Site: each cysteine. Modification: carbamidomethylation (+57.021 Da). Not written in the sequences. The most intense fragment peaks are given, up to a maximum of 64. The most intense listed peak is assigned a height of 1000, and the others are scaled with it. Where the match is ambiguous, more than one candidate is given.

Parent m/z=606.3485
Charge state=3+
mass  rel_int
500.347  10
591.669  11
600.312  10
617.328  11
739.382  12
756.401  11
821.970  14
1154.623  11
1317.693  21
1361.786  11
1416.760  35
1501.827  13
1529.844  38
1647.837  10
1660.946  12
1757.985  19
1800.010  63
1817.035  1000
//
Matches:
1. RGLEGSRPTVTYVLLR [0.90]
Calculated monoisotopic mass: 1816.0319 Da
Error: -4.5 ppm
Share of listed intensity explained: 90%
Observed mass: 1816.024 Da
Peak identities: {"500.347": "y4", "1361.786": "y12", "1660.946": "y15", "600.312": "b6", "756.401": "b7", "1154.623": "b11", "1317.693": "b12", "1416.760": "b13", "1529.844": "b14", "821.970": "b15^2", "739.382": "b7-17", "1817.035": "precursor"}

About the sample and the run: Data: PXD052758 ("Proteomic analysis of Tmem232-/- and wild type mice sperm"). Organism: Mus musculus. Recorded for this sample: material: sperm from caudal epididymis; time: 8 weeks old; multiplexed genotypes: Tmem232 knockout and wild type. The digesting enzyme was trypsin. Source instrument: timsTOF Pro. Peaks come from MaxQuant's processed lists, in which most multiply charged fragments are given as 1+.